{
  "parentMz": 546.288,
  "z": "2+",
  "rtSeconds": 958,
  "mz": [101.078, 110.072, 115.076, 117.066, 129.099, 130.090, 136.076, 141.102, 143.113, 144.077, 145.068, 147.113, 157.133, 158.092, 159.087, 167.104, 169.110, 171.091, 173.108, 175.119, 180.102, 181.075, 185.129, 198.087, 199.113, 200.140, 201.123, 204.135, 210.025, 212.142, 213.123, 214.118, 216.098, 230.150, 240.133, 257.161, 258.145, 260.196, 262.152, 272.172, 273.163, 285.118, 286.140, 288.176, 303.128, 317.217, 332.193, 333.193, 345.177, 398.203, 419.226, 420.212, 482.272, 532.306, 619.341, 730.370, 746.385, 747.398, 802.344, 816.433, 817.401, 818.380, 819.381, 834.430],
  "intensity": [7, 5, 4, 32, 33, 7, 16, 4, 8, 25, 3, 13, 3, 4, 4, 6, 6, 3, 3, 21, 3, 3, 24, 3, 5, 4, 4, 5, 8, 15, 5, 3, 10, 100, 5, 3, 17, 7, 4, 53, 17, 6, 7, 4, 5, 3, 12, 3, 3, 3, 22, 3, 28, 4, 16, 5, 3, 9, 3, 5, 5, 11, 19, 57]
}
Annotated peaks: 147.113 y1 +K | 332.193 y3 +GQ | 419.226 y4 +S | 532.306 y5 +I | 619.341 y6 +S | 747.398 y7 +Q | 834.430 y8 +S | 258.145 b2 +(cam)-SI | 345.177 b3 +S | 817.401 b8 | 257.161 y2-H2O | 730.370 y7-NH3 | 240.133 b2-H2O | 117.066 a1 | 230.150 a2 | 198.087 internal SQ-H2O | 201.123 internal IS | 216.098 internal SQ | 285.118 internal SQS-H2O | 303.128 internal SQS
ID: (cam)-SISQSISGQK (confidence 60%)
Precursor neutral mass: 1090.561 Da

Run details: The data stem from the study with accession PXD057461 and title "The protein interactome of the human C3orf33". The sample material stems from Homo sapiens. RIPA/IP buffer lysis, anti-Flag M2 magnetic bead pull-down, 3xFlag peptide elution, reduction, alkylation, trypsin digestion, C18 desalting; LC-MS/MS on Q Exactive. The sample: strain: U2OS; material: cells; genotype: stable expression of 3xFlag-tagged C3orf33; treatment: anti-Flag affinity purification; medium: DMEM high glucose with 10% FBS; extract: anti-Flag bead eluate (3xFlag peptide competition). The protein sample was treated with trypsin for digestion. The peptides were measured on Q Exactive.